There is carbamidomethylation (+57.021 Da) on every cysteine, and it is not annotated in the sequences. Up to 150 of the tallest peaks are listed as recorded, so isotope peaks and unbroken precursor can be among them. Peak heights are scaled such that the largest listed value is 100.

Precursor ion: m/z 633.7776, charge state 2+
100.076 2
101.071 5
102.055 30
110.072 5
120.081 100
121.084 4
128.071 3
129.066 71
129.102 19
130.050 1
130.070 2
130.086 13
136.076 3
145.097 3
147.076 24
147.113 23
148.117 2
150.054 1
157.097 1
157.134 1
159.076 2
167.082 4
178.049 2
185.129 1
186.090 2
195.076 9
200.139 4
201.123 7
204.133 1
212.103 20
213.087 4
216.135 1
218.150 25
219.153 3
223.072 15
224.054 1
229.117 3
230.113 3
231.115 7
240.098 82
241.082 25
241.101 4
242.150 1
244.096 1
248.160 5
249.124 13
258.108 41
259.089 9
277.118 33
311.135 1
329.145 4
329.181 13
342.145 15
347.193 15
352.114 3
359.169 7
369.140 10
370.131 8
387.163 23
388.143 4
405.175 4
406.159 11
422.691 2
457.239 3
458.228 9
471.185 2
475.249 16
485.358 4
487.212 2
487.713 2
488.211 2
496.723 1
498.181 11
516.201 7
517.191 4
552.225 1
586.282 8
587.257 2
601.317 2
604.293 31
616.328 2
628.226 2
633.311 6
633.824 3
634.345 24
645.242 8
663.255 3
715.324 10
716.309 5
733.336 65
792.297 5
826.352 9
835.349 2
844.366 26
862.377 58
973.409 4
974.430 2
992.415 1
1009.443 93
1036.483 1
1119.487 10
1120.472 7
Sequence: EQFEEEQEAK
Confidence: 99%
PTMs: none; Elemental formula: C53H79N13O23; Theoretical neutral mass: 1265.5412 Da; Precursor error: -0.4 ppm; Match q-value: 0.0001
What each peak is: imm Q = 101.07, a(1) = 102.06, imm F = 120.08, imm F 13C = 121.08, y(1)-H2O = 129.10, y(1)-NH3 = 130.09, y(1) = 147.11, y(1) 13C = 148.12, y(2)-H2O = 200.14, y(2)-NH3 = 201.12, y(2) = 218.15, y(2) 13C = 219.15, a(2) = 230.11, b(2)-H2O = 240.10, b(2)-NH3 = 241.08, b(2)-H2O 13C = 241.10, int(FE-CO) = 249.12, b(2) = 258.11, int(FE) = 277.12, int(QEA-H2O) = 311.14, int(QEA) = 329.15, y(3)-H2O = 329.18, y(3) = 347.19, b(3)-H2O = 387.16, b(3) = 405.18, int(FEE) = 406.16, y(7)-H2O²⁺ = 422.69, y(4)-H2O = 457.24, y(4)-NH3 = 458.23, y(4) = 475.25, b(4)-H2O = 516.20, b(4)-NH3 = 517.19, y(5)-H2O = 586.28, y(5) = 604.29, b(5)-H2O = 645.24, b(5) = 663.26, y(6)-H2O = 715.32, y(6)-NH3 = 716.31, y(6) = 733.34, b(6) = 792.30, y(7)-H2O = 844.37, y(7) = 862.38, y(8)-NH3 = 992.42, y(8) = 1009.44, y(9)-H2O = 1119.49, y(9)-NH3 = 1120.47

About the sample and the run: Biological source: Danio rerio. Sample details: material: larval heads. The protein sample was treated with trypsin for digestion. The data come from Q Exactive. Fragment m/z values are singly charged equivalents where a charge could be assigned, and as recorded otherwise.